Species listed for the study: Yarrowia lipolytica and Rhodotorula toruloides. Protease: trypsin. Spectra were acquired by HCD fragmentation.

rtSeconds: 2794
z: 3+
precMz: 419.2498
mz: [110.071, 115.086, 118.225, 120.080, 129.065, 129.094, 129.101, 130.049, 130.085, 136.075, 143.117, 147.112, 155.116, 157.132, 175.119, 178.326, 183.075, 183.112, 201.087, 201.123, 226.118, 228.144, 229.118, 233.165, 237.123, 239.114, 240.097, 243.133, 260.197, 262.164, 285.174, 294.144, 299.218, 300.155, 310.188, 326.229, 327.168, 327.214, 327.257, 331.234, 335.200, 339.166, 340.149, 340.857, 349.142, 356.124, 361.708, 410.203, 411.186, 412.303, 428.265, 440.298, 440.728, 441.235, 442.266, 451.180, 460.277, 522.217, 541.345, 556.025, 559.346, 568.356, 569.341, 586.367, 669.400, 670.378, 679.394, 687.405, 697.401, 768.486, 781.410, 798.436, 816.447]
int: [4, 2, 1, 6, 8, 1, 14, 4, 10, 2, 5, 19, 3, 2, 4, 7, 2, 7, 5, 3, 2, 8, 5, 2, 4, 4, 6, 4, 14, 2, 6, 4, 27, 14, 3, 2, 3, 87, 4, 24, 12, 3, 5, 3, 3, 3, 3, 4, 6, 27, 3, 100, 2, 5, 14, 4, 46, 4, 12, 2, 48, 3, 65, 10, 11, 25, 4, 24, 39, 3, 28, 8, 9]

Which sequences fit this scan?
RAVLEQVEALK, near certain, 99%

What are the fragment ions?
y1-H2O = 129.101, y1-NH3 = 130.085, y1 = 147.112, internal EA-H2O = 183.075, internal EA = 201.087, internal VE-CO = 201.123, b2 = 228.144, internal VE = 229.118, internal LE = 243.133, y2 = 260.197, b5²⁺ = 285.174, a3 = 299.218, internal VEA = 300.155, b3-NH3 = 310.188, b3 = 327.214, y3 = 331.234, y6-H2O²⁺ = 335.200, a4 = 412.303, b4 = 440.298, y4-H2O = 442.266, y4 = 460.277, a5 = 541.345, y5 = 559.346, b5 = 569.341, y6-H2O = 669.400, y6-NH3 = 670.378, b6-H2O = 679.394, y6 = 687.405, b6 = 697.401, y7-H2O = 798.436, y7 = 816.447

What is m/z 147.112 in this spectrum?
The peak at m/z 147.112 belongs to y1, i.e. the last residue (K), charge 1+.

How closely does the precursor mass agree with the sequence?
The calculated m/z equals 419.2505; accordingly, the error equals -1.6 ppm.

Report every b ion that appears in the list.
b2, b3, b4, b5 and b6.

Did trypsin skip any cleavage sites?
Cleavage did not occur after R1; the total is 1.